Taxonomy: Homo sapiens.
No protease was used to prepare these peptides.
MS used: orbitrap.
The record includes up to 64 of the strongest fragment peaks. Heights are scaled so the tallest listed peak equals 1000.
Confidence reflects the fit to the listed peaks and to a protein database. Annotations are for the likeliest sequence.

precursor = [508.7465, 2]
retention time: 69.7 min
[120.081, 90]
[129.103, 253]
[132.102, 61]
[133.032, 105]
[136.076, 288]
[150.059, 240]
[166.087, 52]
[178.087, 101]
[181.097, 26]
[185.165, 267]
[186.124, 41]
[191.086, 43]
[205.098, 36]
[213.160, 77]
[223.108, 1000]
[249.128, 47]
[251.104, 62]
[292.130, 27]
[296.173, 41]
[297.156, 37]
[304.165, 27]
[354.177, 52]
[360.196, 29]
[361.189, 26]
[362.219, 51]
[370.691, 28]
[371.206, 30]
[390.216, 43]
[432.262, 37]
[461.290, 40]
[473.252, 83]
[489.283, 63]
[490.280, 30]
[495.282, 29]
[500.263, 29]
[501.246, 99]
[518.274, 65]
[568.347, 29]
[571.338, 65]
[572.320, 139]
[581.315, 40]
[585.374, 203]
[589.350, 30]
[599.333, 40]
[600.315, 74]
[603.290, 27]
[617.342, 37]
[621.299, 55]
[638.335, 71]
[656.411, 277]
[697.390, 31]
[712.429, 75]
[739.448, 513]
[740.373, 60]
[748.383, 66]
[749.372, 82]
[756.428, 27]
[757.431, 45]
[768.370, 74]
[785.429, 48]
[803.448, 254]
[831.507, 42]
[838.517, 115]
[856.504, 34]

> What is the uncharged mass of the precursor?
Neutral mass = 2 × (m/z − 1.00728) = 1015.478 Da.

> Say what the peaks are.
y_1 +M = 150.059, y_2 +V = 249.128, y_5 +KGF = 581.315, y_6 +G = 638.335, b_2 +SY = 251.104, b_6 = 621.299, b_7 +F = 768.370, y_7-17 = 749.372, b_6-18 = 603.290, a_2 = 223.108, a_7 = 740.373, internal GFV = 304.165, internal QGKG = 371.206, internal GKGF = 390.216, internal KGFV = 432.262, F immonium = 120.081, Y immonium = 136.076

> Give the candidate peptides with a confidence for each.
1) SYQGKGFVM (prob. 99%)

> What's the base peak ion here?
The ion a_2 gives the peak at m/z 223.108; it corresponds to the first 2 residues (SY), charge 1+, minus CO.

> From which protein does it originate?
Nectin-2 (NECTIN2, Q92692), residues 524 to 532.